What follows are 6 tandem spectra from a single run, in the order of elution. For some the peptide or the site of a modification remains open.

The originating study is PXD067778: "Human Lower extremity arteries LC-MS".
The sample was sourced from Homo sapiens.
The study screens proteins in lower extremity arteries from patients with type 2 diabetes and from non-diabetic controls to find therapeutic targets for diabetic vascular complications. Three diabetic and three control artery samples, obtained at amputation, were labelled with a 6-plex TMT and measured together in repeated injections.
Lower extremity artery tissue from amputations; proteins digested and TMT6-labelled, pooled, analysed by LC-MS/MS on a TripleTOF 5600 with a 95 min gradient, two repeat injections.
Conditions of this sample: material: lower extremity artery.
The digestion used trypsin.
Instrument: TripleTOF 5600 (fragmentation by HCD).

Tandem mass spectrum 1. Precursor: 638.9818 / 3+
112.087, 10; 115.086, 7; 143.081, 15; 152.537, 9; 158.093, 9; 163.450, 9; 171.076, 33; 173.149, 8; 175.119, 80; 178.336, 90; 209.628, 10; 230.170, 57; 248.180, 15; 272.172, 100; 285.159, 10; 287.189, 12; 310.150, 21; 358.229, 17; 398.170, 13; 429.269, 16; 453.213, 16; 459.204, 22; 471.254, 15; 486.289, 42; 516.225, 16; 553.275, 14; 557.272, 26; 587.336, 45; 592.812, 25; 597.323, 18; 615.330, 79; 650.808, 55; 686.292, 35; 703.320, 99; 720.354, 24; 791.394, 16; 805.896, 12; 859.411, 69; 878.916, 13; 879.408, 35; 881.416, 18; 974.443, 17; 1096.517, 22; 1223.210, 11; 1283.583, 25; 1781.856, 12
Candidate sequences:
#1 (+229.16)-GAAGEP(+15.99)GRDGVP(+15.99)GGP(+15.99)GMR (70%)
Measured neutral mass: 1913.924 Da
Annotated peaks:
112.087, 10 [immonium R-NH3]; 115.086, 7 [int(AA-CO)]; 143.081, 15 [int(AA)]; 152.537, 9 [unassigned]; 158.093, 9 [y1-NH3]; 163.450, 9 [unassigned]; 171.076, 33 [int(P(+15.99)G)]; 173.149, 8 [unassigned]; 175.119, 80 [y1]; 178.336, 90 [unassigned]; 209.628, 10 [unassigned]; 230.170, 57 [cleaved tag]; 248.180, 15 [unassigned]; 272.172, 100 [unassigned]; 285.159, 10 [unassigned]; 287.189, 12 [b1]; 310.150, 21 [unassigned]; 358.229, 17 [b2]; 398.170, 13 [int(P(+15.99)GGP(+15.99)G)]; 429.269, 16 [b3]; 453.213, 16 [unassigned]; 459.204, 22 [y4-NH3]; 471.254, 15 [b8++]; 486.289, 42 [b4]; 516.225, 16 [y5-NH3]; 553.275, 14 [unassigned]; 557.272, 26 [b10++]; 587.336, 45 [a5]; 592.812, 25 [unassigned]; 597.323, 18 [b5-H2O]; 615.330, 79 [b5]; 650.808, 55 [y13++]; 686.292, 35 [y7-NH3]; 703.320, 99 [y7]; 720.354, 24 [b14++]; 791.394, 16 [unassigned]; 805.896, 12 [unassigned]; 859.411, 69 [y9]; 878.916, 13 [unassigned]; 879.408, 35 [unassigned]; 881.416, 18 [unassigned]; 974.443, 17 [y10]; 1096.517, 22 [b10-NH3]; 1223.210, 11 [unassigned]; 1283.583, 25 [y13-NH3]; 1781.856, 12 [unassigned]

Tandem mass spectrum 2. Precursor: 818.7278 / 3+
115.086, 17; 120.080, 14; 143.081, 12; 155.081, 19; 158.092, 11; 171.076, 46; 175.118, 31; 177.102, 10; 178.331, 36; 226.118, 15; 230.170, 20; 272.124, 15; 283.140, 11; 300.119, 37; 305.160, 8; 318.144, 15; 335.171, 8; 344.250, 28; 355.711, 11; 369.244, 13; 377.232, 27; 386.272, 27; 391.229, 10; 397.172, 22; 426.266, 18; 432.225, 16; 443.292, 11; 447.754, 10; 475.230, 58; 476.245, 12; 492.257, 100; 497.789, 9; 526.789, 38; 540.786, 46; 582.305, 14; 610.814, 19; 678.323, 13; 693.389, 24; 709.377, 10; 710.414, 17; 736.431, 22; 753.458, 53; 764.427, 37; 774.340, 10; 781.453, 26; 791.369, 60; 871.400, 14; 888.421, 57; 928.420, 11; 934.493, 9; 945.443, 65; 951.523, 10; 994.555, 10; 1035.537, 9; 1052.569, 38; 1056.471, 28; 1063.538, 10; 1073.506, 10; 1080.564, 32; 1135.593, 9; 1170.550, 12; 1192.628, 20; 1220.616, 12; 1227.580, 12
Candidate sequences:
#1 (+229.16)-RGPP(+15.99)GAP(+15.99)GEM(+15.99)GPQGPP(+15.99)GEP(+15.99)GFR (70%)
Measured neutral mass: 2453.162 Da
Annotated peaks:
115.086, 17 [unassigned]; 120.080, 14 [immonium F]; 143.081, 12 [int(P(+15.99)G-CO)]; 155.081, 19 [int(GP)]; 158.092, 11 [y1-NH3]; 171.076, 46 [int(P(+15.99)G)]; 175.118, 31 [y1]; 177.102, 10 [unassigned]; 178.331, 36 [unassigned]; 226.118, 15 [int(PQ)]; 230.170, 20 [cleaved tag]; 272.124, 15 [unassigned]; 283.140, 11 [int(GPQ)]; 300.119, 37 [int(P(+15.99)GE)]; 305.160, 8 [y2-NH3]; 318.144, 15 [int(P(+15.99)GF)]; 335.171, 8 [unassigned]; 344.250, 28 [unassigned]; 355.711, 11 [b5++]; 369.244, 13 [unassigned]; 377.232, 27 [unassigned]; 386.272, 27 [b1]; 391.229, 10 [b6++]; 397.172, 22 [int(PP(+15.99)GE)]; 426.266, 18 [b2-NH3]; 432.225, 16 [unassigned]; 443.292, 11 [b2]; 447.754, 10 [b7++]; 475.230, 58 [y4-NH3]; 476.245, 12 [unassigned]; 492.257, 100 [y4]; 497.789, 9 [unassigned]; 526.789, 38 [unassigned]; 540.786, 46 [b9++]; 582.305, 14 [unassigned]; 610.814, 19 [unassigned]; 678.323, 13 [y6]; 693.389, 24 [b5-NH3]; 709.377, 10 [unassigned]; 710.414, 17 [b5]; 736.431, 22 [unassigned]; 753.458, 53 [a6]; 764.427, 37 [b6-NH3]; 774.340, 10 [y7-NH3]; 781.453, 26 [b6]; 791.369, 60 [y7]; 871.400, 14 [y8-NH3]; 888.421, 57 [y8]; 928.420, 11 [y9-NH3]; 934.493, 9 [b8-NH3]; 945.443, 65 [y9]; 951.523, 10 [b8]; 994.555, 10 [unassigned]; 1035.537, 9 [unassigned]; 1052.569, 38 [a9]; 1056.471, 28 [y10-NH3]; 1063.538, 10 [b9-NH3]; 1073.506, 10 [y10]; 1080.564, 32 [b9]; 1135.593, 9 [unassigned]; 1170.550, 12 [y11]; 1192.628, 20 [unassigned]; 1220.616, 12 [b11-CH4SO]; 1227.580, 12 [precursor++]

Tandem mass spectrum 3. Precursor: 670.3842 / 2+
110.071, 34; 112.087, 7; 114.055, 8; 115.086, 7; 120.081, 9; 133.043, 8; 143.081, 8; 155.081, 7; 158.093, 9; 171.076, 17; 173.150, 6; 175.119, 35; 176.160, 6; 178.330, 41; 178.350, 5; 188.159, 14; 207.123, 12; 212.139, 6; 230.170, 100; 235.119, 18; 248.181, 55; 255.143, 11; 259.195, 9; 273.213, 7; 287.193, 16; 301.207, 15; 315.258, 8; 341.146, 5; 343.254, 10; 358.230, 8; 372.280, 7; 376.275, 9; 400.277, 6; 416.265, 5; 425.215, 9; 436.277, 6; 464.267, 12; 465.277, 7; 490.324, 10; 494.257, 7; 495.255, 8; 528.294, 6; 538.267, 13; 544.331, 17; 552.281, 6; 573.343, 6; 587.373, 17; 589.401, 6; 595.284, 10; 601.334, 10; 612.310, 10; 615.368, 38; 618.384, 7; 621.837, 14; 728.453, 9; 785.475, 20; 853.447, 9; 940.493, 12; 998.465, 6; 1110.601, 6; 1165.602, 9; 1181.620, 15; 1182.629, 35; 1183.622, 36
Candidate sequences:
#1 (+229.16)-GISGAIGP(+15.99)P(+15.99)GPR (70%)
Measured neutral mass: 1338.754 Da
Annotated peaks:
110.071, 34 [unassigned]; 112.087, 7 [immonium R-NH3]; 114.055, 8 [unassigned]; 115.086, 7 [unassigned]; 120.081, 9 [unassigned]; 133.043, 8 [unassigned]; 143.081, 8 [unassigned]; 155.081, 7 [unassigned]; 158.093, 9 [y1-NH3]; 171.076, 17 [unassigned]; 173.150, 6 [unassigned]; 175.119, 35 [y1]; 176.160, 6 [unassigned]; 178.330, 41 [unassigned]; 178.350, 5 [unassigned]; 188.159, 14 [unassigned]; 207.123, 12 [unassigned]; 212.139, 6 [unassigned]; 230.170, 100 [cleaved tag]; 235.119, 18 [unassigned]; 248.181, 55 [unassigned]; 255.143, 11 [y2-NH3]; 259.195, 9 [a1]; 273.213, 7 [unassigned]; 287.193, 16 [b1]; 301.207, 15 [unassigned]; 315.258, 8 [unassigned]; 341.146, 5 [int(GP(+15.99)P(+15.99)G)]; 343.254, 10 [unassigned]; 358.230, 8 [unassigned]; 372.280, 7 [a2]; 376.275, 9 [unassigned]; 400.277, 6 [b2]; 416.265, 5 [unassigned]; 425.215, 9 [y4-NH3]; 436.277, 6 [unassigned]; 464.267, 12 [unassigned]; 465.277, 7 [unassigned]; 490.324, 10 [unassigned]; 494.257, 7 [unassigned]; 495.255, 8 [unassigned]; 528.294, 6 [unassigned]; 538.267, 13 [y5-NH3]; 544.331, 17 [b4]; 552.281, 6 [unassigned]; 573.343, 6 [unassigned]; 587.373, 17 [a5]; 589.401, 6 [unassigned]; 595.284, 10 [y6-NH3]; 601.334, 10 [unassigned]; 612.310, 10 [y6]; 615.368, 38 [b5]; 618.384, 7 [unassigned]; 621.837, 14 [unassigned]; 728.453, 9 [b6]; 785.475, 20 [b7]; 853.447, 9 [unassigned]; 940.493, 12 [y10]; 998.465, 6 [unassigned]; 1110.601, 6 [unassigned]; 1165.602, 9 [unassigned]; 1181.620, 15 [unassigned]; 1182.629, 35 [unassigned]; 1183.622, 36 [unassigned]

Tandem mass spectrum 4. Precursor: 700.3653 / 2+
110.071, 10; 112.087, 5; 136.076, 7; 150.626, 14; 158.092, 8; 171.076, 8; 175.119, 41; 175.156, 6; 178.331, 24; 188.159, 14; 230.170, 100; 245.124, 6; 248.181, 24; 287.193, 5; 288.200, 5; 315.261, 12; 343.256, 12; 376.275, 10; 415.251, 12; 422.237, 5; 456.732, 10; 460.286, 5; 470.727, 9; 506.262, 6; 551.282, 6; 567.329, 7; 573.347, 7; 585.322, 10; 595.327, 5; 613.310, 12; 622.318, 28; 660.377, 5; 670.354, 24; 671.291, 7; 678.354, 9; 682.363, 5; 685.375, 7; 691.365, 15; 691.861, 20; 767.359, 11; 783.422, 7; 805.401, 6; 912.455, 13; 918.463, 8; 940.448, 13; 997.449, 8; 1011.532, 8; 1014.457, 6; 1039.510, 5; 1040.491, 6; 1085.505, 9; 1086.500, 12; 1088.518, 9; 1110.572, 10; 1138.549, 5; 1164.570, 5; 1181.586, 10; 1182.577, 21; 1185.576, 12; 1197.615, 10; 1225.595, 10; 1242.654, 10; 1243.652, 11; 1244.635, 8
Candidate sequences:
#1 (+229.16)-ITESEEVVSR + a sodium ion in place of a proton (+21.982 Da) (site open) (90%)
Taxon: Homo sapiens | Measured neutral mass: 1398.716 Da
Annotated peaks:
110.071, 10 [unassigned]; 112.087, 5 [immonium R-NH3]; 136.076, 7 [unassigned]; 150.626, 14 [unassigned]; 158.092, 8 [y1-NH3]; 171.076, 8 [unassigned]; 175.119, 41 [y1]; 175.156, 6 [unassigned]; 178.331, 24 [unassigned]; 188.159, 14 [unassigned]; 230.170, 100 [cleaved tag]; 245.124, 6 [y2-NH3]; 248.181, 24 [unassigned]; 287.193, 5 [unassigned]; 288.200, 5 [unassigned]; 315.261, 12 [a1]; 343.256, 12 [b1]; 376.275, 10 [unassigned]; 415.251, 12 [unassigned]; 422.237, 5 [unassigned]; 456.732, 10 [unassigned]; 460.286, 5 [y4]; 470.727, 9 [unassigned]; 506.262, 6 [unassigned]; 551.282, 6 [unassigned]; 567.329, 7 [a3]; 573.347, 7 [unassigned]; 585.322, 10 [unassigned]; 595.327, 5 [b3]; 613.310, 12 [unassigned]; 622.318, 28 [unassigned]; 660.377, 5 [unassigned]; 670.354, 24 [unassigned]; 671.291, 7 [unassigned]; 678.354, 9 [unassigned]; 682.363, 5 [b4]; 685.375, 7 [unassigned]; 691.365, 15 [precursor-H2O++]; 691.861, 20 [precursor-NH3++]; 767.359, 11 [unassigned]; 783.422, 7 [unassigned]; 805.401, 6 [y7]; 912.455, 13 [unassigned]; 918.463, 8 [unassigned]; 940.448, 13 [b6]; 997.449, 8 [unassigned]; 1011.532, 8 [unassigned]; 1014.457, 6 [unassigned]; 1039.510, 5 [b7]; 1040.491, 6 [unassigned]; 1085.505, 9 [unassigned]; 1086.500, 12 [unassigned]; 1088.518, 9 [unassigned]; 1110.572, 10 [unassigned]; 1138.549, 5 [unassigned]; 1164.570, 5 [unassigned]; 1181.586, 10 [unassigned]; 1182.577, 21 [unassigned]; 1185.576, 12 [unassigned]; 1197.615, 10 [a9]; 1225.595, 10 [b9]; 1242.654, 10 [unassigned]; 1243.652, 11 [unassigned]; 1244.635, 8 [unassigned]

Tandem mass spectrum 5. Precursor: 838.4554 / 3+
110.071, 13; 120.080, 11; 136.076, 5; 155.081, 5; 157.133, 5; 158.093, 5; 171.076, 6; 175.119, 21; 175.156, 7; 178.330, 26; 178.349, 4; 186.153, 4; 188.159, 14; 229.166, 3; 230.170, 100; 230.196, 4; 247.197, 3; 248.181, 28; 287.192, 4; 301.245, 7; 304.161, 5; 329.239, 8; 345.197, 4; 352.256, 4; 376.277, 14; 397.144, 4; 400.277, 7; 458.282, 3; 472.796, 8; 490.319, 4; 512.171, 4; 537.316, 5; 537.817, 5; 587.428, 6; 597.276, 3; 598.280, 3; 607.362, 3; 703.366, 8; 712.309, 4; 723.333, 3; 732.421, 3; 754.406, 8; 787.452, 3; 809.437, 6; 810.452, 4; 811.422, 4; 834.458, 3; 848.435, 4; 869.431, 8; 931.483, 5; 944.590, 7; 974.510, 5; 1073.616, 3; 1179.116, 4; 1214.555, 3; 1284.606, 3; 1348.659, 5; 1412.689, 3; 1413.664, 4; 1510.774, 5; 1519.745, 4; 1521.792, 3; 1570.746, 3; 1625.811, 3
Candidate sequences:
#1 (+229.16)-K(+229.16)LEDEILVMDDQNNK(+229.16) with a sodium ion in place of a proton (+21.982 Da); the site is not settled (40%)
Measured neutral mass: 2512.344 Da
Annotated peaks:
110.071, 13 [unassigned]; 120.080, 11 [unassigned]; 136.076, 5 [unassigned]; 155.081, 5 [unassigned]; 157.133, 5 [unassigned]; 158.093, 5 [unassigned]; 171.076, 6 [unassigned]; 175.119, 21 [unassigned]; 175.156, 7 [unassigned]; 178.330, 26 [unassigned]; 178.349, 4 [unassigned]; 186.153, 4 [unassigned]; 188.159, 14 [unassigned]; 229.166, 3 [unassigned]; 230.170, 100 [cleaved tag]; 230.196, 4 [unassigned]; 247.197, 3 [unassigned]; 248.181, 28 [unassigned]; 287.192, 4 [unassigned]; 301.245, 7 [unassigned]; 304.161, 5 [unassigned]; 329.239, 8 [unassigned]; 345.197, 4 [unassigned]; 352.256, 4 [unassigned]; 376.277, 14 [y1]; 397.144, 4 [unassigned]; 400.277, 7 [unassigned]; 458.282, 3 [unassigned]; 472.796, 8 [b4++]; 490.319, 4 [y2]; 512.171, 4 [unassigned]; 537.316, 5 [b5++]; 537.817, 5 [b5++ isotope]; 587.428, 6 [b1]; 597.276, 3 [unassigned]; 598.280, 3 [unassigned]; 607.362, 3 [unassigned]; 703.366, 8 [unassigned]; 712.309, 4 [unassigned]; 723.333, 3 [unassigned]; 732.421, 3 [y4]; 754.406, 8 [unassigned]; 787.452, 3 [unassigned]; 809.437, 6 [unassigned]; 810.452, 4 [unassigned]; 811.422, 4 [unassigned]; 834.458, 3 [unassigned]; 848.435, 4 [unassigned]; 869.431, 8 [y5]; 931.483, 5 [unassigned]; 944.590, 7 [b4]; 974.510, 5 [unassigned]; 1073.616, 3 [b5]; 1179.116, 4 [unassigned]; 1214.555, 3 [y8]; 1284.606, 3 [unassigned]; 1348.659, 5 [unassigned]; 1412.689, 3 [unassigned]; 1413.664, 4 [unassigned]; 1510.774, 5 [unassigned]; 1519.745, 4 [unassigned]; 1521.792, 3 [unassigned]; 1570.746, 3 [unassigned]; 1625.811, 3 [unassigned]

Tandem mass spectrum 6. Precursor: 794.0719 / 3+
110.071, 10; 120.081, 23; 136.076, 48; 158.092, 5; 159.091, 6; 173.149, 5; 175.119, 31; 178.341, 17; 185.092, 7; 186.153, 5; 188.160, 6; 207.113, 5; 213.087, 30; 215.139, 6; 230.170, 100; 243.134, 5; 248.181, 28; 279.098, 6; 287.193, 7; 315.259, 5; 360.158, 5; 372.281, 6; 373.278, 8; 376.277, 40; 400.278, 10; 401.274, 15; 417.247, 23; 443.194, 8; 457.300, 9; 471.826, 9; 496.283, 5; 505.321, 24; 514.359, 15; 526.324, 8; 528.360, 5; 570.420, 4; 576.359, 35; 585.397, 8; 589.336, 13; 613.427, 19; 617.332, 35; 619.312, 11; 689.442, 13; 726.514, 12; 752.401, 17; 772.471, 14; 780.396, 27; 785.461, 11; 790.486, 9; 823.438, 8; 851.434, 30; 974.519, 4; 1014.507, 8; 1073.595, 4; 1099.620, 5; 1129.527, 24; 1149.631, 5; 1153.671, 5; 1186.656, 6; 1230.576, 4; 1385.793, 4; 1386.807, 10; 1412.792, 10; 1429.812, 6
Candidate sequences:
#1 (+229.16)-GIGC(+57.02)YAYDTPDFTLAEK(+229.16) at M+1 (99%)
Theoretical neutral mass: 2378.1870 Da | Taxon: Homo sapiens | Measured neutral mass: 2379.194 Da (M+1 peak)
Annotated peaks:
110.071, 10 [unassigned]; 120.081, 23 [immonium F]; 136.076, 48 [immonium Y]; 158.092, 5 [unassigned]; 159.091, 6 [unassigned]; 173.149, 5 [unassigned]; 175.119, 31 [unassigned]; 178.341, 17 [unassigned]; 185.092, 7 [int(PD-CO)]; 186.153, 5 [unassigned]; 188.160, 6 [unassigned]; 207.113, 5 [unassigned]; 213.087, 30 [int(PD)]; 215.139, 6 [int(TL)]; 230.170, 100 [cleaved tag]; 243.134, 5 [unassigned]; 248.181, 28 [unassigned]; 279.098, 6 [int(YD)]; 287.193, 7 [b1]; 315.259, 5 [unassigned]; 360.158, 5 [int(PDF)]; 372.281, 6 [a2]; 373.278, 8 [unassigned]; 376.277, 40 [y1]; 400.278, 10 [b2]; 401.274, 15 [unassigned]; 417.247, 23 [unassigned]; 443.194, 8 [unassigned]; 457.300, 9 [b3]; 471.826, 9 [unassigned]; 496.283, 5 [unassigned]; 505.321, 24 [y2]; 514.359, 15 [unassigned]; 526.324, 8 [unassigned]; 528.360, 5 [unassigned]; 570.420, 4 [unassigned]; 576.359, 35 [y3]; 585.397, 8 [unassigned]; 589.336, 13 [a4]; 613.427, 19 [unassigned]; 617.332, 35 [b4]; 619.312, 11 [unassigned]; 689.442, 13 [y4]; 726.514, 12 [unassigned]; 752.401, 17 [a5]; 772.471, 14 [unassigned]; 780.396, 27 [b5]; 785.461, 11 [unassigned]; 790.486, 9 [y5]; 823.438, 8 [a6]; 851.434, 30 [b6]; 974.519, 4 [unassigned]; 1014.507, 8 [b7]; 1073.595, 4 [unassigned]; 1099.620, 5 [unassigned]; 1129.527, 24 [b8]; 1149.631, 5 [unassigned]; 1153.671, 5 [unassigned]; 1186.656, 6 [unassigned]; 1230.576, 4 [b9]; 1385.793, 4 [unassigned]; 1386.807, 10 [unassigned]; 1412.792, 10 [unassigned]; 1429.812, 6 [unassigned]